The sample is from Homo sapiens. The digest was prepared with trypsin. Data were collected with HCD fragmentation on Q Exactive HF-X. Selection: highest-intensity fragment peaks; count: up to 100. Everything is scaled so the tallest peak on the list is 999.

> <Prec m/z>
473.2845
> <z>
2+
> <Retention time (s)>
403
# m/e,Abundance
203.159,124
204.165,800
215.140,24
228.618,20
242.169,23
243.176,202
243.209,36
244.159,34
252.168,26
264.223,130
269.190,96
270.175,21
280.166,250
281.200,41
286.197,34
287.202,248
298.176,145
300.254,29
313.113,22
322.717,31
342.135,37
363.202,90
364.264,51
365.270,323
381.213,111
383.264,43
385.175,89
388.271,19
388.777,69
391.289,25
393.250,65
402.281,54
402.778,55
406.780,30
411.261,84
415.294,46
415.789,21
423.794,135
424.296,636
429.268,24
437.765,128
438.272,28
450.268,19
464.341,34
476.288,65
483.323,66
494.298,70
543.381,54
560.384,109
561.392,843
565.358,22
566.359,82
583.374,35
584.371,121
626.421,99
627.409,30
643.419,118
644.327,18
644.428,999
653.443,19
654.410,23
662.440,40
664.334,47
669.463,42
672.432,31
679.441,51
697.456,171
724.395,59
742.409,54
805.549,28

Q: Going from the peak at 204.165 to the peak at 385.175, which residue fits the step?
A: The difference is 181.010, which corresponds to threonine (T) with phosphorylation, residue mass 181.014.

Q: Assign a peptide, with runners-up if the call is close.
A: AK(+4)T(ph)PVTLK(+4) 99%

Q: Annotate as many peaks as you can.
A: y2 at 264.223, y3 at 365.270, y4 at 464.341, y5 at 561.392, y5 2+ at 281.200, y6 at 742.409, y7 2+ at 437.765, b2 at 204.165, b3 at 385.175, y5-H2O at 543.381, y6-H3PO4 at 644.428, y6-H2O at 724.395, y6-H3PO4 2+ at 322.717, y7-H3PO4 2+ at 388.777, b3-H3PO4 at 287.202, b5-H3PO4 at 483.323, b5-H3PO4 2+ at 242.169, b6-H3PO4 at 584.371, b6-H2O at 664.334, b7-H3PO4 at 697.456, parent-H3PO4 2+ at 424.296, internal TL at 215.140, internal PVT-H2O at 280.166, internal PVT at 298.176, internal PVTL at 411.261